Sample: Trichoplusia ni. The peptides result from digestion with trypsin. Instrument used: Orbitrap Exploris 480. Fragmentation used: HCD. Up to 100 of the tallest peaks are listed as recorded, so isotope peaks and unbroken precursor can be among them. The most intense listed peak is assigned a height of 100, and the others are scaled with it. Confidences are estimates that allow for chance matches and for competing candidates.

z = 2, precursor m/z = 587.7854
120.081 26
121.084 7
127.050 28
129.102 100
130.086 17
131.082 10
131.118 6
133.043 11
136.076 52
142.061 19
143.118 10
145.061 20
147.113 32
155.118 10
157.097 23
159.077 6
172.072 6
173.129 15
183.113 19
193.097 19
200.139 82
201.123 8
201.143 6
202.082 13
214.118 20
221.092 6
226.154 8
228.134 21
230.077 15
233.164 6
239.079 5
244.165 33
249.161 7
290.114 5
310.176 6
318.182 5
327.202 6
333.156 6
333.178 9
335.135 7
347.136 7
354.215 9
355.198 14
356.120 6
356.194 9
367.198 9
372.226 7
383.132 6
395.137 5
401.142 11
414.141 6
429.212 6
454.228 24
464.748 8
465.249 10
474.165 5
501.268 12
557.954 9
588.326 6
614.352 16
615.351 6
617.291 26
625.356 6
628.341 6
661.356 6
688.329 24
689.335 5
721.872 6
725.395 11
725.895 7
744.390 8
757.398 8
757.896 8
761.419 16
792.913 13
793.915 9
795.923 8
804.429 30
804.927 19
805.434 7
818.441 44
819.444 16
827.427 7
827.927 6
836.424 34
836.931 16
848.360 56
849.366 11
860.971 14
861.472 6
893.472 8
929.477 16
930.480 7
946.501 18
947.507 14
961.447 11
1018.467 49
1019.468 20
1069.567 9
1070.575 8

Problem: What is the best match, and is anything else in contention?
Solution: [Carbamyl]-IGLC[Carbamidomethyl]AYSGYK, fairly high, 90%

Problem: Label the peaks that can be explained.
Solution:
129.10  a(1)
130.09  y(1)-17
133.04  imm C(cam)
136.08  imm Y
147.11  y(1)
157.10  b(1)
214.12  b(2)
310.18  y(2)
327.20  b(3)
367.20  y(3)
395.14  int. C[Carbamidomethyl]AY
454.23  y(4)
617.29  y(5)
688.33  y(6)
689.34  y(6) 13C
848.36  y(7)
849.37  y(7) 13C
961.45  y(8)
1018.47  y(9)
1019.47  y(9) 13C

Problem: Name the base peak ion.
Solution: The peak at m/z 129.102 is assigned to a(1), which represents the first residue (I), charge 1+, minus CO.